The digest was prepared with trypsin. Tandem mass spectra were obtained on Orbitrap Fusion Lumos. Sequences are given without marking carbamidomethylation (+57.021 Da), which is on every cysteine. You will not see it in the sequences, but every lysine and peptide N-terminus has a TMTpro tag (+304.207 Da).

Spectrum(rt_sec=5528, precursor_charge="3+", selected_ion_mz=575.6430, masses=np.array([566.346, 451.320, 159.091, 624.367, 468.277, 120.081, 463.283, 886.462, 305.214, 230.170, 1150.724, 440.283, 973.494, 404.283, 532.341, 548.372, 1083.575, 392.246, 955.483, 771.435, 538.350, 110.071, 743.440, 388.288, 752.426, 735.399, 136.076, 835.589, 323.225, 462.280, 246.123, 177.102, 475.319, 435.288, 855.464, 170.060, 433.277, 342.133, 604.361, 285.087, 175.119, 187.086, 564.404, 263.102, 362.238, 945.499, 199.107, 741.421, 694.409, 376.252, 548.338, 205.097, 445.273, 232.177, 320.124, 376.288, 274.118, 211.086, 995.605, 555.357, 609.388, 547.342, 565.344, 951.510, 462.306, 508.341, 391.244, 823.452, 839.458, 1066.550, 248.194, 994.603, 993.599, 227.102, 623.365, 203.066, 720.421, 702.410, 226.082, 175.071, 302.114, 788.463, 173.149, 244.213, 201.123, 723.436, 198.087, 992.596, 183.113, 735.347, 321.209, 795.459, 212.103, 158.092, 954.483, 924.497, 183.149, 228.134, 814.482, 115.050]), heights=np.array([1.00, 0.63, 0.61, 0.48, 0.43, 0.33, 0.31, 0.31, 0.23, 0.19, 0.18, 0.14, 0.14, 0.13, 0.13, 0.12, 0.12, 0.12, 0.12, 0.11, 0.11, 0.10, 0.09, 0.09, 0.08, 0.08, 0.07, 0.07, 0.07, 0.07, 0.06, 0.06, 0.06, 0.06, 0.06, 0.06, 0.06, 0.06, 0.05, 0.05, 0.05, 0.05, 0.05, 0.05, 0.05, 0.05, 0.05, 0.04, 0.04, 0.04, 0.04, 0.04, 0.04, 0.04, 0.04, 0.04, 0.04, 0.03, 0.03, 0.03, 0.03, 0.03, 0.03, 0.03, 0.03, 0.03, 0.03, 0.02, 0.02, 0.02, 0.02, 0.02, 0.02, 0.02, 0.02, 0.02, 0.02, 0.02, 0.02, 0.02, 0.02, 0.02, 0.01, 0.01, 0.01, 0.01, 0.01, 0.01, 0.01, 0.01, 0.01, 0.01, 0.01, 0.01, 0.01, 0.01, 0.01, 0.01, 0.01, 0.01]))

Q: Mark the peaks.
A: 451.320 (y1) | 566.346 (y2) | 752.426 (y3) | 839.458 (y4) | 954.483 (y5) | 468.277 (b1) | 624.367 (b3) | 771.435 (b4) | 886.462 (b5) | 973.494 (b6) | 548.338 (y2-H2O) | 735.399 (y3-NH3) | 955.483 (b6-H2O) | 440.283 (a1) | 743.440 (a4) | 945.499 (a6) | 175.071 (internal-DS-CO) | 177.102 (internal-GF-CO) | 203.066 (internal-DS) | 205.097 (internal-GF) | 246.123 (internal-SW-CO) | 263.102 (internal-FD) | 274.118 (internal-SW) | 302.114 (internal-WD) | 320.124 (internal-GFD) | 120.081 (imm. F) | 136.076 (imm. Y) | 159.091 (imm. W) | 305.214 (tag ion)

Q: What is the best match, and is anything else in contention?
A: YVGFDSWDK
Posterior probability: 0.99

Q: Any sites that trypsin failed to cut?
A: Missed cleavages: none.

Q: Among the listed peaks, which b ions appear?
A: b1, b3, b4, b5 and b6.